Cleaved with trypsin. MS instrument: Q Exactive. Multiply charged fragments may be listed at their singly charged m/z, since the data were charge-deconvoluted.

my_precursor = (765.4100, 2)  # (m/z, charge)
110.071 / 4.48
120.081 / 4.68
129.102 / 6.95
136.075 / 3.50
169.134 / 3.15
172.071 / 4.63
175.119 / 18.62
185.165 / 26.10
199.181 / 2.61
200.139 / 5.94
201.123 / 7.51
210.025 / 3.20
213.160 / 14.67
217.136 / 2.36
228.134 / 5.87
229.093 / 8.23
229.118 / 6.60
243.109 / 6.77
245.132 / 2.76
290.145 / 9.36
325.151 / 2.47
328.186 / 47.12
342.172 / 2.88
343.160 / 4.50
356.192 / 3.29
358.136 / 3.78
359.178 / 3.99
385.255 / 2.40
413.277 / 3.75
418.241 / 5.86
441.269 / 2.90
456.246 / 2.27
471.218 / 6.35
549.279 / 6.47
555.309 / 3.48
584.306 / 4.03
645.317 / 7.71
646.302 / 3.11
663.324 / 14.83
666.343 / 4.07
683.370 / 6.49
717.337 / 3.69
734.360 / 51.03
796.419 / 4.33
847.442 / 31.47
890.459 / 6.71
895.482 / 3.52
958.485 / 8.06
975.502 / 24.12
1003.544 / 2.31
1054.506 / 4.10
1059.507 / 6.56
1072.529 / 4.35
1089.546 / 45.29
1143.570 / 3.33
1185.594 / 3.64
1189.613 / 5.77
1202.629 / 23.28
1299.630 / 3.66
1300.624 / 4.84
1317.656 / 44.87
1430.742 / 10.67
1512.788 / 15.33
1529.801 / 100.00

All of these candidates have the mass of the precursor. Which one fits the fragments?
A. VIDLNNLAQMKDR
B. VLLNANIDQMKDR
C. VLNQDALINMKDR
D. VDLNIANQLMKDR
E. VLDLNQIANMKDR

VLDLNQIANMKDR, listed as E. Matched b and y ion counts: 13 for A, 7 for B, 8 for C, 9 for D and 17 for E.

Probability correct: 99%
Assigned peaks: 175.119 = y1, 290.145 = y2, 418.241 = y3, 549.279 = y4, 663.324 = y5, 734.360 = y6, 847.442 = y7, 975.502 = y8, 1089.546 = y9, 1202.629 = y10, 1317.656 = y11, 1430.742 = y12, 213.160 = b2, 328.186 = b3, 441.269 = b4, 555.309 = b5, 683.370 = b6, 645.317 = y5-H2O, 646.302 = y5-NH3, 717.337 = y6-NH3, 958.485 = y8-NH3, 1072.529 = y9-NH3, 1185.594 = y10-NH3, 1300.624 = y11-NH3, 666.343 = b6-NH3, 185.165 = a2, 413.277 = a4, 1529.801 = prec, 200.139 = int(LN-CO), 201.123 = int(LD-CO), 228.134 = int(LN), 229.118 = int(LD), 243.109 = int(NQ), 343.160 = int(DLN), 356.192 = int(LNQ), 456.246 = int(LDLN), 471.218 = int(DLNQ)